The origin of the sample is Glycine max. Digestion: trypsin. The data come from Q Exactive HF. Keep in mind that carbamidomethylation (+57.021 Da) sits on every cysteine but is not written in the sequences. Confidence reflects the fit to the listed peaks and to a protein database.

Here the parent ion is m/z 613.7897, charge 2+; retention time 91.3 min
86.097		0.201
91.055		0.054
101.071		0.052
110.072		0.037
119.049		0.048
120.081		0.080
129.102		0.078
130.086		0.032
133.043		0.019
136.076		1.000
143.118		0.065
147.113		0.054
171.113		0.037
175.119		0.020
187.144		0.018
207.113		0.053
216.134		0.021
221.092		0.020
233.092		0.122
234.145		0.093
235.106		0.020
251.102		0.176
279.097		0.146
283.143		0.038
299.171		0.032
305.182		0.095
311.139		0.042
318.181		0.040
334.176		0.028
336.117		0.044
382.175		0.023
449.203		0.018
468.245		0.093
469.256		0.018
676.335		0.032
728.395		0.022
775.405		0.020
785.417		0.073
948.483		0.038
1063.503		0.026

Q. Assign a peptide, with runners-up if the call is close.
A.
1. YDYGIFYASK | firm, 99%

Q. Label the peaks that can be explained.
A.
86.097: imm L/I
120.081: imm F
129.102: y1-H2O
130.086: y1-NH3
136.076: imm Y
143.118: GI-CO internal
147.113: y1
171.113: GI internal
207.113: YA-CO internal
216.134: y2-H2O
221.092: YG internal
234.145: y2
235.106: YA internal
251.102: a2
279.097: b2
283.143: FY-CO internal
305.182: y3
311.139: FY internal
318.181: GIF internal
334.176: YGI internal
336.117: DYG internal
382.175: FYA internal
449.203: DYGI internal
468.245: y4
728.395: y6
785.417: y7
948.483: y8
1063.503: y9